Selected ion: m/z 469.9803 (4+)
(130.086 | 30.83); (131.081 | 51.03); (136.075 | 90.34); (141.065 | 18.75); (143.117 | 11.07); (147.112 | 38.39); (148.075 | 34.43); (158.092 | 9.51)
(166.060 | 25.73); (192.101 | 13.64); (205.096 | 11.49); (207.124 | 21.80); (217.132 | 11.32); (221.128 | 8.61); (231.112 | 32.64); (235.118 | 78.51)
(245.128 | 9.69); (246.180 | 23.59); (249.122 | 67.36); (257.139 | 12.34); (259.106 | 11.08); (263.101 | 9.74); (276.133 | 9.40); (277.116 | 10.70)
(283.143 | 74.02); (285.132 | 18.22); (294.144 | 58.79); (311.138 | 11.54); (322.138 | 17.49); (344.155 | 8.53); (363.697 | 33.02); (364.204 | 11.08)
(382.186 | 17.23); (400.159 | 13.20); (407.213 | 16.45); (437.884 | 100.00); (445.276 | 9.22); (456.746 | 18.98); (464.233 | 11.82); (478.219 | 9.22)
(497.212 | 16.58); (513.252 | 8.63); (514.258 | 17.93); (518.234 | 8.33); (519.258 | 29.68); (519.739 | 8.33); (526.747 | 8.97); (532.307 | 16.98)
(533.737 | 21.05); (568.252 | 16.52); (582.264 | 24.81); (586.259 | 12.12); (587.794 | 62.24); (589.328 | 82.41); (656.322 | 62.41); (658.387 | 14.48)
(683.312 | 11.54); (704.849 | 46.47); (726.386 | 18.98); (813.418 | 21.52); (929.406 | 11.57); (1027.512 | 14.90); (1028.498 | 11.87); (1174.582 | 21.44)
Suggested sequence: (cam)-TYFPHFDVSHGSAQVK (likely)
Measured neutral mass: 1875.892 Da
Fragment ions:
y1: 147.112
y2: 246.180
y4: 445.276
y5: 532.307
y6: 589.328
y7: 726.386
y7++: 363.697
y8: 813.418
y8++: 407.213
y9++: 456.746
y10: 1027.512
y10++: 514.258
y11: 1174.582
y11++: 587.794
y12++: 656.322
y12+++: 437.884
y13++: 704.849
y14+++: 519.258
b2: 322.138
y1-NH3: 130.086
a1: 131.081
a2: 294.144
int(PH-CO): 207.124
int(FP-CO): 217.132
int(PH): 235.118
int(FP): 245.128
int(HF-CO): 257.139
int(FD): 263.101
int(YF-CO): 283.143
int(HF): 285.132
int(YF): 311.138
int(GSAQ): 344.155
int(FPH): 382.186
int(HFD): 400.159
int(PHFD): 497.212
int(PHFDVS): 683.312
Y immonium: 136.075

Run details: Sample conditions: material: liver. Peptides were produced with trypsin as the protease. MS/MS fragmentation: HCD.